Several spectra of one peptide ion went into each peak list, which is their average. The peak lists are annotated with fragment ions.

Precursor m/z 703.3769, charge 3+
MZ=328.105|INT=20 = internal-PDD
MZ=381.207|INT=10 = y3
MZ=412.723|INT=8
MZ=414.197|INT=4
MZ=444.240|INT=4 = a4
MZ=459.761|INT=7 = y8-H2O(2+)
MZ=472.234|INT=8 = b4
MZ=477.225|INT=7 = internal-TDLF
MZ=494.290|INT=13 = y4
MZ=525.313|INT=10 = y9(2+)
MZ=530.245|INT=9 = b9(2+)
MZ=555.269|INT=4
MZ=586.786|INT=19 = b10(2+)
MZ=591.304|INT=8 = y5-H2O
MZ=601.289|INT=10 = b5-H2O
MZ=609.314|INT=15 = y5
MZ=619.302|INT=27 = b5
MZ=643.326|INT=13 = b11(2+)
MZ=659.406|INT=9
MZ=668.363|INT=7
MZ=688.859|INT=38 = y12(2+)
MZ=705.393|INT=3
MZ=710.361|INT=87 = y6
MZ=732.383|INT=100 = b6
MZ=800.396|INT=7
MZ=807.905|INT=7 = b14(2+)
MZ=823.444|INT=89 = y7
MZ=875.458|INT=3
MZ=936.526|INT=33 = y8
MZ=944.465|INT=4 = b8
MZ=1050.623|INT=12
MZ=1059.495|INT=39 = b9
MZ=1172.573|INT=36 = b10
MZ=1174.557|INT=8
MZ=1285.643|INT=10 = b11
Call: KEDVFIPDDLLLTDLFSK
Estimated confidence: 99%
PTMs: none | Calculated monoisotopic mass: 2107.1089 Da | Explained intensity: 91% | Order taken from the database: K1-V4, P7-D8, F16-K18

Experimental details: This sample is of Zea mays origin. MS/MS fragmentation: CID.